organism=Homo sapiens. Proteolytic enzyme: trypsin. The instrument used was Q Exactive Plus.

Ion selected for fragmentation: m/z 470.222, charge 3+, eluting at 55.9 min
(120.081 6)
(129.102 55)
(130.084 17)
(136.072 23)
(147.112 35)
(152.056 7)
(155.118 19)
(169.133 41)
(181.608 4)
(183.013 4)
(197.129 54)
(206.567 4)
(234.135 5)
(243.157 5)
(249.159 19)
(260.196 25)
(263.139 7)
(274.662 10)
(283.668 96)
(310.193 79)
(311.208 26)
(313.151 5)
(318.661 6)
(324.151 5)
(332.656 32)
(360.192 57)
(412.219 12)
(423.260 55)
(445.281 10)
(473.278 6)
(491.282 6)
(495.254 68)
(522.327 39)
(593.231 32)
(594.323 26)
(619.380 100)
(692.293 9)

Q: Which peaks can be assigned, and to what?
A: 147.11 y1 +K; 260.20 y2 +L; 423.26 y3 +Y; 522.33 y4 +V; 619.38 y5 +P; 310.19 y5++; 129.10 y1-H2O; 130.08 y1-NH3; 311.21 b3-H3PO4; 593.23 b5-H3PO4; 692.29 b6-H3PO4; 169.13 VP-CO internal; 197.13 VP internal; 263.14 VY internal; 360.19 PVY internal; 473.28 PVYL internal

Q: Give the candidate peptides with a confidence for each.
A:
1. S(ph)IKS(ph)DVPVYLK	0.99

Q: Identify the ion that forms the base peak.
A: m/z 619.380 = y5; the last 5 residues (PVYLK), charge 1+.

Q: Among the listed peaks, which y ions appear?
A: y1, y2, y3, y4 and y5.

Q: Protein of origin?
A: Centrosomal protein of 170 kDa (CEP170, Q5SW79), residues 356 to 366.

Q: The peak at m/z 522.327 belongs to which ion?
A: The signal at m/z 522.327 is annotated y4: the last 4 residues (VYLK), charge 1+.